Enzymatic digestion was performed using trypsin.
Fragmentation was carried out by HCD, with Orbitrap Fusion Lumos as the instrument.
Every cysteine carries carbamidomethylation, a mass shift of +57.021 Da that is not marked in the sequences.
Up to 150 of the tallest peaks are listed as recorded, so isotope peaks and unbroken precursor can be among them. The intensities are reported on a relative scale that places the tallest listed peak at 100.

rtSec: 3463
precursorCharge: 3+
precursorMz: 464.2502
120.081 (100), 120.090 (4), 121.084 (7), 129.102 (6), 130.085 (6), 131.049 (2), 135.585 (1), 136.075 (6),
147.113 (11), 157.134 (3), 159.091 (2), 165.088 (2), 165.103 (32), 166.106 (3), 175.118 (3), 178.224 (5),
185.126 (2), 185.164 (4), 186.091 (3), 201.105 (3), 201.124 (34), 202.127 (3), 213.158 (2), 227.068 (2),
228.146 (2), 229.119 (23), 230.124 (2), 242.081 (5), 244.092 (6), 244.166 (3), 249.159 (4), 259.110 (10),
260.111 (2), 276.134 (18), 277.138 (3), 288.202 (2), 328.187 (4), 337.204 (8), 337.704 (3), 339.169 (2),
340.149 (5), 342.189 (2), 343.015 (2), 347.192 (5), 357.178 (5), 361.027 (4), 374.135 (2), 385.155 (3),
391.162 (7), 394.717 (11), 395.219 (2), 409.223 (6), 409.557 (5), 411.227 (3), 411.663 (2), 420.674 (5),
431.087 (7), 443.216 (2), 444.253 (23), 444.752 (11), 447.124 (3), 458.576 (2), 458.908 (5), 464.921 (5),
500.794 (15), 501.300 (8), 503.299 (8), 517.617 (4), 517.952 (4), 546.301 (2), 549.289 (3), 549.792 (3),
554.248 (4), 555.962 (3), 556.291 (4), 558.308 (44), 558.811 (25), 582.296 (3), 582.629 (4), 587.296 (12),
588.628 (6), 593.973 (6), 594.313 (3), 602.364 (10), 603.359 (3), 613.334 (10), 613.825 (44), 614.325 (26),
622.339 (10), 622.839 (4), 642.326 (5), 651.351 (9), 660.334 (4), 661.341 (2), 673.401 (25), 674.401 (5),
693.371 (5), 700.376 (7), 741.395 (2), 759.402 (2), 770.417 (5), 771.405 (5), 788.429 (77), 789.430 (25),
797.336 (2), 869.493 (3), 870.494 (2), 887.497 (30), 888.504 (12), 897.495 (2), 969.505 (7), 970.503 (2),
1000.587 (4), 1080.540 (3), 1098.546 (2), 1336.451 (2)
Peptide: FQDLVDAVRAEK
Posterior probability: 99%
Formula: C61H99N17O20
Theoretical neutral mass: 1389.7252 Da
Precursor error: +2.5 ppm
Explained intensity: 74%
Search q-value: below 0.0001
Order not shown by the fragments: A10-E11
Peak identities: imm F at 120.08, imm F M+1 at 121.08, y1-H2O at 129.10, y1-NH3 at 130.09, y1 at 147.11, LV-CO internal at 185.16, DL-CO internal at 201.12, DL-CO internal M+1 at 202.13, LV internal at 213.16, DL internal at 229.12, DL internal M+1 at 230.12, QD internal at 244.09, b2-NH3 at 259.11, b2-NH3 M+1 at 260.11, b2 at 276.13, b2 M+1 at 277.14, DLV internal at 328.19, y6^2+ at 337.20, y6^2+ M+1 at 337.70, y3 at 347.19, QDL internal at 357.18, b3-NH3 at 374.14, b3 at 391.16, y7^2+ at 394.72, y7^2+ M+1 at 395.22, DLVD internal at 443.22, y8^2+ at 444.25, y8^2+ M+1 at 444.75, p-NH3^3+ at 458.58, y9^2+ at 500.79, y9^2+ M+1 at 501.30, y4 at 503.30, b10-H2O^2+ at 549.29, b10-H2O^2+ M+1 at 549.79, y10^2+ at 558.31, y10^2+ M+1 at 558.81, y5 at 602.36, y11-H2O^2+ at 613.33, y11-NH3^2+ at 613.83, y11-NH3^2+ M+1 at 614.33, y11^2+ at 622.34, y11^2+ M+1 at 622.84, y6 at 673.40, y6 M+1 at 674.40, y7-H2O at 770.42, y7-NH3 at 771.41, y7 at 788.43, y7 M+1 at 789.43, y8-H2O at 869.49, y8-H2O M+1 at 870.49, y8 at 887.50, y8 M+1 at 888.50, y9 at 1000.59
Probable second peptide in the scan: RAPFDLFENRK [z=3] - b2 at 228.15, y4 at 546.30, b5 at 587.30, y5 at 693.37, b6 at 700.38